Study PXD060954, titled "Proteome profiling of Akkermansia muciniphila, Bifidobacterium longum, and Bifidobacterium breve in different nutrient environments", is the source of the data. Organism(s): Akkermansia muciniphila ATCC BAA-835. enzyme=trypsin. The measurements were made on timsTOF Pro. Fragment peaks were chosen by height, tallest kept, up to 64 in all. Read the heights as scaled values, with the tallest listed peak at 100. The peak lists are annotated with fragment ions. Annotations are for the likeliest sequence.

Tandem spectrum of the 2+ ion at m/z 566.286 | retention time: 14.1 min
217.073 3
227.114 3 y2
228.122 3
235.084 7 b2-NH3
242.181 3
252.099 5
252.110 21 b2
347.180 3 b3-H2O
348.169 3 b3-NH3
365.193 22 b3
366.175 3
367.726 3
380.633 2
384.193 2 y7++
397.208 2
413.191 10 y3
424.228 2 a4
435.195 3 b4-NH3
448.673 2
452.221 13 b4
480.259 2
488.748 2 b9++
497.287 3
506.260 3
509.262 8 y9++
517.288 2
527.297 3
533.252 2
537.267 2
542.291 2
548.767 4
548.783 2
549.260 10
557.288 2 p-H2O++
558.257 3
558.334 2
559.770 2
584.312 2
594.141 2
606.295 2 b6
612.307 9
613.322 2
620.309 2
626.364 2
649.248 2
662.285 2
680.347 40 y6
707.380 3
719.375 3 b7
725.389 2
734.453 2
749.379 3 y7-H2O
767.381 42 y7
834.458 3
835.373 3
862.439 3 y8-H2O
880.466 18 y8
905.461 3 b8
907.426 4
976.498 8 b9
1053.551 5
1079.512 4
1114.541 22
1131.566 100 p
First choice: NHLSPGLWAH [99%]
PTMs: none | Molecular formula: C52H74N16O13 | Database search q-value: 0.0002 | Taxon: Akkermansia muciniphila | Peptide ends: one end was not made by the enzyme | Order taken from the database: P5-G6